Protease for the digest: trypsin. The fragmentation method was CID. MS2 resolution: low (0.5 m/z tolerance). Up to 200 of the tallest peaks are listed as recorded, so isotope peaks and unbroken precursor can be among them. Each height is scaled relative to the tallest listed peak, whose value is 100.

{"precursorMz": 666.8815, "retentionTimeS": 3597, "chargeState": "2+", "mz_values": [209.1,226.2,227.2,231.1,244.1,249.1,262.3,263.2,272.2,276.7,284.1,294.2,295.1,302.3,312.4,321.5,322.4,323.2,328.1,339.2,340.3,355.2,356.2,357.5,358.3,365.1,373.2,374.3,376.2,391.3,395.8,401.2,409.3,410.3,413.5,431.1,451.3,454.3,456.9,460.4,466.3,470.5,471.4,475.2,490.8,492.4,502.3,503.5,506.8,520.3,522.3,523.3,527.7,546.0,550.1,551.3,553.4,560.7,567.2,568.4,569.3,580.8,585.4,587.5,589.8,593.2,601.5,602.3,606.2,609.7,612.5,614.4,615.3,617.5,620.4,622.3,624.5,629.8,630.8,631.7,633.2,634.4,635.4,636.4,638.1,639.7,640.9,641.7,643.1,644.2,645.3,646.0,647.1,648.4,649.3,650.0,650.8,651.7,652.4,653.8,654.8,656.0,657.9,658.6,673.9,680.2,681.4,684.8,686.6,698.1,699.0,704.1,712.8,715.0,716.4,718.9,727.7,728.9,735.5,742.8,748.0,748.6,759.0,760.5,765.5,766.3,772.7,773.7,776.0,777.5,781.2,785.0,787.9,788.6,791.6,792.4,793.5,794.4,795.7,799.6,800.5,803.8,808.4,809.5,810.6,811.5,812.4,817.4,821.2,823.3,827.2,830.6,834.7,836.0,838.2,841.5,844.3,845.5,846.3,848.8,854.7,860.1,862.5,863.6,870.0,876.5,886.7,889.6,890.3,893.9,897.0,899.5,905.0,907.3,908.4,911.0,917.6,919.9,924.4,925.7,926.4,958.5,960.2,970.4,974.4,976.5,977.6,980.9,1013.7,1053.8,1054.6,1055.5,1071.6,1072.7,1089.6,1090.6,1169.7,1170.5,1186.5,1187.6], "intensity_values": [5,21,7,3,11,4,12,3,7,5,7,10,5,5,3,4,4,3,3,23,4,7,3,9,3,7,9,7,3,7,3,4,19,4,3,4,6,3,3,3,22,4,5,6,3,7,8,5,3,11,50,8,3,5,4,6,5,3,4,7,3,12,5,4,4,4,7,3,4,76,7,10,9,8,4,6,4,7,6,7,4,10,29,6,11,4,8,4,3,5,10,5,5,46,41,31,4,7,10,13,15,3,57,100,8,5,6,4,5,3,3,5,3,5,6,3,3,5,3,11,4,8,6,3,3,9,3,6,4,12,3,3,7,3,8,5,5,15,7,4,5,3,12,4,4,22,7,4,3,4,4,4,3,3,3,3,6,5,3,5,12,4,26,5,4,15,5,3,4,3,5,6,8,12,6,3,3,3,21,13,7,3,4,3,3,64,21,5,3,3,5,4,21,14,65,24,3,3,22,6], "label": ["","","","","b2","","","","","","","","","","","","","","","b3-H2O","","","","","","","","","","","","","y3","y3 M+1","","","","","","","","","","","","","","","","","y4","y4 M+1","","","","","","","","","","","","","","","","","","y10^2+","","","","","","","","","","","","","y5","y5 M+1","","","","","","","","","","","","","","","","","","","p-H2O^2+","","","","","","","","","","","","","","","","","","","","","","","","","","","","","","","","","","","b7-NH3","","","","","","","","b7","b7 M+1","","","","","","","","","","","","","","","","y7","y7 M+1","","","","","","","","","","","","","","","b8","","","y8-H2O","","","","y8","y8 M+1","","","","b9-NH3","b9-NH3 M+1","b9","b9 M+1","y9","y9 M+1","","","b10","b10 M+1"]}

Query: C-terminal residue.
Lysine (K)

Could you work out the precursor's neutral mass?
1331.748 Da = 2 × (m/z − 1.00728).

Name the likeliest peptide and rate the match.
DKLNNLILFDK (prob. 99%)

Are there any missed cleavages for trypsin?
Cleavage was missed after K2, for a total of 1.